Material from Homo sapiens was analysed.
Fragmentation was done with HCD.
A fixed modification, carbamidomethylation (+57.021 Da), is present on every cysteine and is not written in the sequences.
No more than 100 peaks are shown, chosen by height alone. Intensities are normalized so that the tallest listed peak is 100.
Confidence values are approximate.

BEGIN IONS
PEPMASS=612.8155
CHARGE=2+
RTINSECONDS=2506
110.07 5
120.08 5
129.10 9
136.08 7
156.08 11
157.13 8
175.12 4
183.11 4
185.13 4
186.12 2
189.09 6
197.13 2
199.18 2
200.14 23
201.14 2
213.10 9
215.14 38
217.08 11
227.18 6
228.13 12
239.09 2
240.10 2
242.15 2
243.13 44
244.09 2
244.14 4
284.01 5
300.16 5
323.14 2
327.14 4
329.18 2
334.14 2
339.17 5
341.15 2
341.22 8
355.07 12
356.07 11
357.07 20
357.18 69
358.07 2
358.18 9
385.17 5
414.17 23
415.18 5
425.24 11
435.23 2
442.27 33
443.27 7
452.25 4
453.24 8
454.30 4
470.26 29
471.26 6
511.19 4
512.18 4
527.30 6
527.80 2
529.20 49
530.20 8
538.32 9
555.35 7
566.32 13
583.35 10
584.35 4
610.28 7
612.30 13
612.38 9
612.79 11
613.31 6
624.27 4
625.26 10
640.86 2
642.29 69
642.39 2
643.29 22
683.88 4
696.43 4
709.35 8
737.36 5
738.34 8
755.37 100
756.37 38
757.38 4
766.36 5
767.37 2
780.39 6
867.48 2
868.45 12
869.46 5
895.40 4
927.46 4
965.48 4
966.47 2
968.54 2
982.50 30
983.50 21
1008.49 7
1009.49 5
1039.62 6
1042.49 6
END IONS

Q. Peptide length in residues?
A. Number of residues: 11.

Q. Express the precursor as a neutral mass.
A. In daltons, 1223.616, from (m/z − 1.00728) × 2.

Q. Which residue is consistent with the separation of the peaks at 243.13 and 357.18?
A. The spacing of 114.05 matches asparagine (N), whose residue mass is 114.04.

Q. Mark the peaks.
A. 156.08 -> y1, 213.10 -> y2, 327.14 -> y3, 414.17 -> y4, 529.20 -> y5, 642.29 -> y6, 755.37 -> y7, 868.45 -> y8, 982.50 -> y9, 243.13 -> b2, 357.18 -> b3, 470.26 -> b4, 583.35 -> b5, 696.43 -> b6, 511.19 -> y5-H2O, 624.27 -> y6-H2O, 625.26 -> y6-NH3, 737.36 -> y7-H2O, 738.34 -> y7-NH3, 965.48 -> y9-NH3, 339.17 -> b3-H2O, 452.25 -> b4-H2O, 453.24 -> b4-NH3, 566.32 -> b5-NH3, 215.14 -> a2, 329.18 -> a3, 442.27 -> a4, 555.35 -> a5, 199.18 -> IL-CO internal, 200.14 -> NI-CO internal, 227.18 -> IL internal, 228.13 -> NI internal, 244.09 -> EN internal, 341.22 -> NIL internal, 454.30 -> NILL internal, 110.07 -> immonium H, 201.14 -> NI-CO internal+i, 244.14 -> b2+i, 358.18 -> b3+i, 415.18 -> y4+i, 443.27 -> a4+i, 471.26 -> b4+i, 530.20 -> y5+i, 584.35 -> b5+i, 643.29 -> y6+i, 756.37 -> y7+i, 757.38 -> y7+2i, 869.46 -> y8+i, 966.47 -> y9-NH3+i, 983.50 -> y9+i

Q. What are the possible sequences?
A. {"LENILLDSNGH": "near certain"}

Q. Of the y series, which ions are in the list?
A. y1, y2, y3, y4, y5, y6, y7, y8 and y9.

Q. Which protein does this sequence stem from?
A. Ribosomal protein S6 kinase alpha-5 (RPS6KA5, O75582), residues 180 to 190.

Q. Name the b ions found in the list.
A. b2, b3, b4, b5 and b6.

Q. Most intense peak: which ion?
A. m/z 755.37, ion y7, the last 7 residues (LLDSNGH), charge 1+.